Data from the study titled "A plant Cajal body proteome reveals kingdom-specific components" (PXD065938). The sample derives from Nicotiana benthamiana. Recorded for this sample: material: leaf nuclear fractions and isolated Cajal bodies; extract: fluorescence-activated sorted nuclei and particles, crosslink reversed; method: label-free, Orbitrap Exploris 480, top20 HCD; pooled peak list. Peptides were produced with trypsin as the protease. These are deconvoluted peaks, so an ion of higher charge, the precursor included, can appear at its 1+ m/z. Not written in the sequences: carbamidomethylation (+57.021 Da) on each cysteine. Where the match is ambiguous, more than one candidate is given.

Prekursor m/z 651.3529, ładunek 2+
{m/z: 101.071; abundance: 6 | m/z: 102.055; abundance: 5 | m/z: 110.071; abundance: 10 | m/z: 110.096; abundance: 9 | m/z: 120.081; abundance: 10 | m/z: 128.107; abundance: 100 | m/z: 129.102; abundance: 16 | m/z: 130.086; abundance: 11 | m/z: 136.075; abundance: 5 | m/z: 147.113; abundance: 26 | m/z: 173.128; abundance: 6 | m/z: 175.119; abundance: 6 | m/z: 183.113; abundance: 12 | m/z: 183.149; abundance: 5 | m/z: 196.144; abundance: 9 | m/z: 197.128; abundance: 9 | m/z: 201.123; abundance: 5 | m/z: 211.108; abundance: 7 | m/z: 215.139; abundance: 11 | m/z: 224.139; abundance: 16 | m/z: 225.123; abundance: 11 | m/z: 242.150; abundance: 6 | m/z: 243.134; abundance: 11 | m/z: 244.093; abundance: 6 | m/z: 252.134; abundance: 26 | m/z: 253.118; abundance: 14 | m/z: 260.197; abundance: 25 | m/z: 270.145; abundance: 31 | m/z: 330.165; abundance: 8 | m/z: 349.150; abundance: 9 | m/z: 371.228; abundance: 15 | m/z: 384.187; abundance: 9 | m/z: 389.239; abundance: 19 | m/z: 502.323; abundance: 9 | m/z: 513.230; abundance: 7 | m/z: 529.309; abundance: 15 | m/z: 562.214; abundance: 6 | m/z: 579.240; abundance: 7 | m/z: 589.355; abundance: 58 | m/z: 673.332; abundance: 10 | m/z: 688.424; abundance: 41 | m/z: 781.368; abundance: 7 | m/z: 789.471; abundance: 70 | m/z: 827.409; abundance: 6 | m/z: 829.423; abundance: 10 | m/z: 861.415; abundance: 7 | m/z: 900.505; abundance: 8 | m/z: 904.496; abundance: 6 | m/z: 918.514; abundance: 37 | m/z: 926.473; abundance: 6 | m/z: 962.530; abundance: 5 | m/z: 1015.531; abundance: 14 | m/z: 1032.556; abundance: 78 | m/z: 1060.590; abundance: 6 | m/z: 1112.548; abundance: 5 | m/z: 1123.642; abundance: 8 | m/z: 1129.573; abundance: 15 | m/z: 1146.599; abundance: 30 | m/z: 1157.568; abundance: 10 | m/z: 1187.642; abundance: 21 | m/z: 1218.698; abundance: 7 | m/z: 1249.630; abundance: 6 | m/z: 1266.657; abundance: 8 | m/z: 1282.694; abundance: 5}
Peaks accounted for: {"147.113": "y1 +K", "260.197": "y2 +L", "389.239": "y3 +E", "502.323": "y4 +I", "589.355": "y5 +S", "688.424": "y6 +V", "789.471": "y7 +T", "918.514": "y8 +E", "1032.556": "y9 +N", "1146.599": "y10 +N", "270.145": "b2 +(+42.01)-LN", "384.187": "b3 +N", "513.230": "b4 +E", "129.102": "y1-H2O", "130.086": "y1-NH3", "371.228": "y3-H2O", "900.505": "y8-H2O", "1015.531": "y9-NH3", "1129.573": "y10-NH3", "252.134": "b2-H2O", "253.118": "b2-NH3", "128.107": "a1", "242.150": "a2", "173.128": "internal-TV-CO", "183.113": "internal-TV-H2O", "201.123": "internal-TV", "215.139": "internal-IE-CO", "225.123": "internal-IE-H2O", "243.134": "internal-IE", "244.093": "internal-NE", "330.165": "internal-ETV", "102.055": "E immonium"}
Proposed peptides:
  (+42.01)-LNNETVSIELK, leaning
Observed mass: 1300.691 Da